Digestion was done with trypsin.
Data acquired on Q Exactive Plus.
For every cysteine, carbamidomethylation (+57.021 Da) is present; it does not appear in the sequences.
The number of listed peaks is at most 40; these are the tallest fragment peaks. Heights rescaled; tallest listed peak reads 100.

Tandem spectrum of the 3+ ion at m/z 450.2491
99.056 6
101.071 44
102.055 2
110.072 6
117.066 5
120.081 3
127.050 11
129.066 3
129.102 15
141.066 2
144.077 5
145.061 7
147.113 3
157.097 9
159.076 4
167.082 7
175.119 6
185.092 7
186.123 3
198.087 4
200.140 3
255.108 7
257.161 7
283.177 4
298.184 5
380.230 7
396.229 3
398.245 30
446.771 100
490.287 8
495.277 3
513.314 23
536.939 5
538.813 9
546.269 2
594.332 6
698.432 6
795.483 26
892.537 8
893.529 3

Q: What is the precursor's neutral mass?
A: From (m/z − 1.00728) × 3 we get 1347.725 Da.

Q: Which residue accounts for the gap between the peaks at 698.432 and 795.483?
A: Observed 97.051, residue mass 97.053, matched to proline (P).

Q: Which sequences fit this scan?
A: GSQPSPPGKPLQR, near certain

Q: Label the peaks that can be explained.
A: 446.771 (y8++) | 101.071 (Q immonium) | 398.245 (y7++) | 795.483 (y7) | 513.314 (y4) | 127.050 (b2-H2O) | 157.097 (PS-CO internal) | 538.813 (y10++) | 490.287 (y9++) | 892.537 (y8) | 185.092 (PS internal) | 380.230 (PPGK internal) | 145.061 (b2) | 257.161 (y4++) | 167.082 (PS-H2O internal) | 255.108 (b3-H2O) | 175.119 (y1) | 698.432 (y6) | 594.332 (y11-NH3++) | 117.066 (a2) | 283.177 (PGK internal) | 186.123 (GK internal)

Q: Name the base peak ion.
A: The peak at m/z 446.771 is assigned to y8++, which represents the last 8 residues (PPGKPLQR), charge 2+.

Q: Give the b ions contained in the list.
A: b2.

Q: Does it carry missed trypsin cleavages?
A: Missed cleavages: none.